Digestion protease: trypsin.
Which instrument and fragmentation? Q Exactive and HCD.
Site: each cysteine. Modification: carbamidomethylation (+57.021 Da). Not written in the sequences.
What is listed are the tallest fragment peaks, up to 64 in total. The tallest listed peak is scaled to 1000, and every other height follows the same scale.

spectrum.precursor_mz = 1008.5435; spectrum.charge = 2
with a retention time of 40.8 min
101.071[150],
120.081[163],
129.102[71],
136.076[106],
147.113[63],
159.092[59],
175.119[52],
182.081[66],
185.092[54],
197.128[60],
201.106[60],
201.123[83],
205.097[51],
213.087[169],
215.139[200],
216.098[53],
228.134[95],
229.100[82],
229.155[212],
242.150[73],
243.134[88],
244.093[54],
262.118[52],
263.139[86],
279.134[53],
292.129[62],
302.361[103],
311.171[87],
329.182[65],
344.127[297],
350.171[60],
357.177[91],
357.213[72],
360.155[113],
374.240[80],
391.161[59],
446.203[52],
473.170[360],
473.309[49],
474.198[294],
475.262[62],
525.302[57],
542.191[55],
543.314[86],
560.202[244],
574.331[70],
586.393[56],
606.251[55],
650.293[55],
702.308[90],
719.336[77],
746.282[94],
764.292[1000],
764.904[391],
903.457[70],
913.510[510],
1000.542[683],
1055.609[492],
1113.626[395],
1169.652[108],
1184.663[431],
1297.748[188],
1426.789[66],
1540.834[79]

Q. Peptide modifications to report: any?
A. The answer is no.

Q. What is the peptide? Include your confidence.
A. ISQFNELALSPEIVQTAR, probability 0.99

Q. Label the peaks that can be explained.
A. y1 (175.119), y4 (475.262), y5 (574.331), y8 (913.510), y9 (1000.542), y10 (1113.626), y11 (1184.663), y12 (1297.748), y13 (1426.789), y14 (1540.834), b2 (201.123), b3 (329.182), b6 (719.336), b8 (903.457), b3-H2O (311.171), b6-NH3 (702.308), NEL internal (357.177), FNE internal (391.161), immonium Q (101.071), immonium F (120.081)